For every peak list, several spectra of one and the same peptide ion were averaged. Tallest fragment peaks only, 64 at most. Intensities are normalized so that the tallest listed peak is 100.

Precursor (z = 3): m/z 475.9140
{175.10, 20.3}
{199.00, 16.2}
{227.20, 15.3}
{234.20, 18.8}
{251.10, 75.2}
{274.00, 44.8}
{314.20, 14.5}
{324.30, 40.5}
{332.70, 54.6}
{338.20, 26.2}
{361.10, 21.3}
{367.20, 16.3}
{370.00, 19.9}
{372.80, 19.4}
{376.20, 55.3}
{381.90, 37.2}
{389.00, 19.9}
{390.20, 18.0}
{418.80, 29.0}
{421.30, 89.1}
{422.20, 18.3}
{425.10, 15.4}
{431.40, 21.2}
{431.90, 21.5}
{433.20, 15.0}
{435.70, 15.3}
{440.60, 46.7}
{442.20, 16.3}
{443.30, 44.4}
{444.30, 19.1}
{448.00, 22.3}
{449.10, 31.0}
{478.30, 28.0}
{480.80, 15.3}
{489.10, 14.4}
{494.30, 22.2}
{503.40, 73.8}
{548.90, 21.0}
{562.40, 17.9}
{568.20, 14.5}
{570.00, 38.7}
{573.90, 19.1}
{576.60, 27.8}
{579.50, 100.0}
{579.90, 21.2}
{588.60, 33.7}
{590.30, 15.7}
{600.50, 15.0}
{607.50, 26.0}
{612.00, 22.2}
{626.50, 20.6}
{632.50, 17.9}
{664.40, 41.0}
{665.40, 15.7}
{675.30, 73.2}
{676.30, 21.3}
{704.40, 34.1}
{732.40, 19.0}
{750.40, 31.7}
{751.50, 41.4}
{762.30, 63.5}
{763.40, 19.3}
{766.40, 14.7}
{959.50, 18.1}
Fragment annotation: y1 (175.10), b2 (251.10), y2 (274.00), y5++ (332.70), b6++ (338.20), b7-H2O++ (372.80), y6++ (376.20), b7++ (381.90), y3 (421.30), y3 iso1 (422.20), y7++ (440.60), b4 (449.10), y4 (478.30), y8++ (489.10), b9-H2O++ (494.30), b9++ (503.40), b10++ (576.60), y10++ (588.60), b11++ (626.50), y5 (664.40), y5 iso1 (665.40), b6 (675.30), b6 iso1 (676.30), y6 (751.50), b7 (762.30), b7 iso1 (763.40)
Assignment: LHPTPESWGFVR [firm, 99%]
Modified residues: none | Intensity explained: 53% | Bonds covered: 9 of 11 | From protein: Uncharacterized CDP-alcohol phosphatidyltransferase class-I family protein C22A12.10 (SPAC22A12.10, O13901) | Organism: Schizosaccharomyces pombe | Order not fixed by the main ion series: L1-H2, P3-T4

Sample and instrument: Sample origin: Schizosaccharomyces pombe. The fragmentation method was CID. Fragment m/z values are accurate only to about 0.5.